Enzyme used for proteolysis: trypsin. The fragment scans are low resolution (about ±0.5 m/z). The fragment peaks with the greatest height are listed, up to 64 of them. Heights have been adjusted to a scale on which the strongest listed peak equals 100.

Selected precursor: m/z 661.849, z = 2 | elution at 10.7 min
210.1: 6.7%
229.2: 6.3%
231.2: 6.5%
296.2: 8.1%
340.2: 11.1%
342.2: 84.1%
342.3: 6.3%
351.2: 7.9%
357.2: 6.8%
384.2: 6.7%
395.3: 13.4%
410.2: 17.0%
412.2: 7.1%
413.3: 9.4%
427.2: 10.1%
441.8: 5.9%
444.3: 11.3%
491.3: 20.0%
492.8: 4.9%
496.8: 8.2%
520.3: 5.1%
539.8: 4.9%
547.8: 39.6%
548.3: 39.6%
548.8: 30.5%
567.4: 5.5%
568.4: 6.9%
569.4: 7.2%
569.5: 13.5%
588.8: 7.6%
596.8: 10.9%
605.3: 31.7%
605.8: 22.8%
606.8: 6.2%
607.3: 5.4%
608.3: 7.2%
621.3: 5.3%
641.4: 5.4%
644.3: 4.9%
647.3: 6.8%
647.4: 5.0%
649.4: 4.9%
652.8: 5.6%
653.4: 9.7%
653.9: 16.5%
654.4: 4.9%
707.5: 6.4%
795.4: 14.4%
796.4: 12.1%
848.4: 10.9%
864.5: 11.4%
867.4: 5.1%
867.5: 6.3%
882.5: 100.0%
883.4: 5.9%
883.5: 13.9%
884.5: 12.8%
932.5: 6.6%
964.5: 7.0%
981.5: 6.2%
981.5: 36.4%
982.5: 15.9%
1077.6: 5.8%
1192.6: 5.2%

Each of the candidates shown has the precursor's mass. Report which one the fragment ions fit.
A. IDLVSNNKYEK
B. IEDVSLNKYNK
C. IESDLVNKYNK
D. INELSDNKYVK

Answer: A
The number of matched b and y ions is 12 for A, 2 for B, 3 for C and 7 for D.

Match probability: 0.99
Peaks accounted for:
  229.2 b(2)+
  342.2 b(3)+
  413.3 a(4)+
  441.8 y(7)++
  491.3 y(8)++
  547.8 y(9)++
  567.4 y(4)+
  605.3 y(10)++
  652.8 parent-H2O++
  795.4 y(6)+
  864.5 y(7)-H2O+
  867.5 b(8)-NH3+
  882.5 y(7)+
  883.4 y(7)+ isotope
  964.5 y(8)-NH3+
  981.5 y(8)+
  982.5 y(8)+ isotope
  1077.6 y(9)-NH3+
  1192.6 y(10)-NH3+